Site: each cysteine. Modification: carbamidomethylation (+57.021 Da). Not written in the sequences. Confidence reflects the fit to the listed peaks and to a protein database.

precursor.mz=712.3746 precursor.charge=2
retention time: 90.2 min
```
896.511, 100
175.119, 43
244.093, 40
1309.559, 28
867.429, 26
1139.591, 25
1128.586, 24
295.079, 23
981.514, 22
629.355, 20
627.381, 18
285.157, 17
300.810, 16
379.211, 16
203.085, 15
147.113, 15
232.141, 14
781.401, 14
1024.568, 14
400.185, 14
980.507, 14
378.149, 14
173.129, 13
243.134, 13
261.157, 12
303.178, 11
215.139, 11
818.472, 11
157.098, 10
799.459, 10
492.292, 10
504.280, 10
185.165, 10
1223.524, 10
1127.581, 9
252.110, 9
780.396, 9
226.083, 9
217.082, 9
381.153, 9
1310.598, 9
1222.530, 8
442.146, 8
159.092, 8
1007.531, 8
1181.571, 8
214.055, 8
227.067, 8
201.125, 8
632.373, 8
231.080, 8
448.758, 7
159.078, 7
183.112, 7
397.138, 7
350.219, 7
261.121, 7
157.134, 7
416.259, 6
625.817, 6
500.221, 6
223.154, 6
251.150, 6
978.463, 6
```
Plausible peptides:
1. GVQDQPGLHLFGR (0.99)
Mods: none; Chemical formula: C63H98N20O18; Precursor mass error: -1.5 ppm; Bonds covered: 10 of 12; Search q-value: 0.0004; Measured neutral mass: 1422.735 Da; Stretches of unproven order: G1-V2, G7-L8
Interpreted peaks: b2 (157.10), y1 (175.12), y2 (232.14), b3 (285.16), y3 (379.21), b4 (400.19), y8 2+ (448.76), y4 (492.29), y9-NH3 2+ (504.28), y11-NH3 2+ (625.82), y5 (629.36), y7 (799.46), y8 (896.51), y9-NH3 (1007.53), y9 (1024.57), y10 (1139.59)

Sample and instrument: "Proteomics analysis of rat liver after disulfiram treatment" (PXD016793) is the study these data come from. The biological source of the sample is Rattus norvegicus. Digestion of the proteins employed trypsin. Run on Q Exactive, fragmented with HCD.